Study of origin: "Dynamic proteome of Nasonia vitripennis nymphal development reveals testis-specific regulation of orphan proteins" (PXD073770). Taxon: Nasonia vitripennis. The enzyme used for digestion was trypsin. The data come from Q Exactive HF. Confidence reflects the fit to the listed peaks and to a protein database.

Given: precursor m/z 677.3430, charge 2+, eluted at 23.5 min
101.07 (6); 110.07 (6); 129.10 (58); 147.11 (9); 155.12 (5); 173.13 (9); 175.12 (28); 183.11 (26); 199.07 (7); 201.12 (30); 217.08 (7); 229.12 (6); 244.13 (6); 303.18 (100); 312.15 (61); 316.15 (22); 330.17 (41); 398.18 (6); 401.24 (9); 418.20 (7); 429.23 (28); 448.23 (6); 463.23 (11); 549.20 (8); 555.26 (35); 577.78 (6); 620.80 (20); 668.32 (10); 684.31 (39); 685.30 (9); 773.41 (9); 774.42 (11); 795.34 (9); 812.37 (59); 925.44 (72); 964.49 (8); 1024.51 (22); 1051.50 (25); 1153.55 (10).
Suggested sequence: LSEVLQEHDQR
Confidence: high, 99%
Close rivals: none in contention
Modifications: none; Molecular formula: C56H92N18O21; Theoretical neutral mass: 1352.6684 Da; Bond coverage: 10 of 10; Source protein: Actin-related protein 2/3 complex subunit (100118079, A0A7M7M205); Position in protein: 45-55; Species: Nasonia vitripennis
Peak annotations: y1 175.12, y2 303.18, y3 418.20, y4 555.26, y5 684.31, y6 812.37, y7 925.44, y7^2 463.23, y8 1024.51, y9 1153.55, y10^2 620.80, b2 201.12, b3 330.17, b4 429.23, b9 1051.50, y6-17 795.34, y6-17^2 398.18, b2-18 183.11, b3-18 312.15, a2 173.13, a4 401.24, internal SE-18 199.07, internal SE 217.08, internal EV 229.12, internal SEV 316.15, Q immonium 101.07, H immonium 110.07